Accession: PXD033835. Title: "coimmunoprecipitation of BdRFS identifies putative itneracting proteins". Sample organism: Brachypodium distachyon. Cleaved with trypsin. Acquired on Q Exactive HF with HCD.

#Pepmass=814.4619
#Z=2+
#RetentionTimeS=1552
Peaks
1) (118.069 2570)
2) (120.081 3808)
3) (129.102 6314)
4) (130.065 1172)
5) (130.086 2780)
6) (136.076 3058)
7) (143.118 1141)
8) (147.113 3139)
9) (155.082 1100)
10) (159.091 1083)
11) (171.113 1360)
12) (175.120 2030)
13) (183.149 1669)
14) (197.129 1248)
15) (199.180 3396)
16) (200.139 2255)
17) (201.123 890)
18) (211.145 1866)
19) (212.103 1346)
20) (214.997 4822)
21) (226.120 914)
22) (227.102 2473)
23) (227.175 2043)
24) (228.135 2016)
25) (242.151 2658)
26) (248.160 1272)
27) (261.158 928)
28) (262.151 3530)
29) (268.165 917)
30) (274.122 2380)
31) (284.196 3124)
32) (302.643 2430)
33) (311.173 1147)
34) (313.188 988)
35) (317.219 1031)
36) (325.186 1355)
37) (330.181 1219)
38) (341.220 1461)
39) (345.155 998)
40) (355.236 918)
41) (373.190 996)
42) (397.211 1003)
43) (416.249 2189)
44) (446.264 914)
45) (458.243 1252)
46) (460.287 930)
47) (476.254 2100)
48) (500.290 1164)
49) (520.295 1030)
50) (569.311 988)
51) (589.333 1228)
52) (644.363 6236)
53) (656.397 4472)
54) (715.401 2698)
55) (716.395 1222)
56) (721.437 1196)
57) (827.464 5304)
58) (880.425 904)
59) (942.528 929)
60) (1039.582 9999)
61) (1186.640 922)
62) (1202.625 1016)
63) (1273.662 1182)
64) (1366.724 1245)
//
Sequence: LLGASFPNIAPAEVTK (99%)
Elemental formula: C75H122N18O22
Mass error: +6.8 ppm
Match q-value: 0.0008
Protein: Importin N-terminal domain-containing protein (LOC100833436, A0A0Q3GNG3)
Location: 1019-1034
Fragment assignments:
1039.582 → y_10
129.102 → y_1-H2O
644.363 → y_6
120.081 → F immonium
199.180 → a_2
147.113 → y_1
284.196 → b_3
130.086 → y_1-NH3
715.401 → y_7
242.151 → int LGA
227.175 → b_2
325.186 → int PNI
248.160 → y_2
589.333 → b_6
1273.662 → y_12
520.295 → y_10^2
397.211 → int PAEV
942.528 → y_9
1186.640 → y_11
355.236 → b_4